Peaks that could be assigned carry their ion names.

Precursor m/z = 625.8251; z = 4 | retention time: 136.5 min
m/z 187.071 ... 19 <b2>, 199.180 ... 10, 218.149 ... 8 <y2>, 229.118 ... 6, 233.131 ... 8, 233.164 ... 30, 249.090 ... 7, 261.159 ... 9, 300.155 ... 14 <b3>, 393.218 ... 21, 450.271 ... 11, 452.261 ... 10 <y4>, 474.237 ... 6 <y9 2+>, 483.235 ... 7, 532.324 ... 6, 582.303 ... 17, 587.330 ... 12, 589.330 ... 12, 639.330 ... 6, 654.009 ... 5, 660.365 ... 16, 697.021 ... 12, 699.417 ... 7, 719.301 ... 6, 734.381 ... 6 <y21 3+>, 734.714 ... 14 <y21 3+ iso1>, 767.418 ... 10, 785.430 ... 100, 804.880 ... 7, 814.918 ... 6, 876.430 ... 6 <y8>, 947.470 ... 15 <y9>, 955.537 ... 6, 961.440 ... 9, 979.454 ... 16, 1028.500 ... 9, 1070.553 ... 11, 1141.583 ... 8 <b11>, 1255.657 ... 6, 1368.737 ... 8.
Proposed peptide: DALIEGLRDGTIDAIATDHAPHAK
P(correct): 90%
Formula: C107H174N32O37
Monoisotopic mass: 2499.2718 Da
Intensity explained: 21%
Bond coverage: 7 of 23
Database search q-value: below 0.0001
Residues whose order the peaks leave open: D1-A2, I4-T11, I12-I15, T17-A20, P21-H22, A23-K24
Looks chimeric with: LFTM[Oxidation]LGENGIPTHFVGK [z=3] - b2 261.159, y4 450.271, y5 587.330, y7 785.430, y9 955.537, b9 979.454

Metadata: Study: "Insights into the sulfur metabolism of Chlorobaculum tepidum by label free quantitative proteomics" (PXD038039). The sample was obtained from Chlorobaculum tepidum TLS. Sample conditions: material: whole cell lysate; time: 40 hours post incubation. The digesting enzyme was trypsin. Fragment ions were generated by HCD.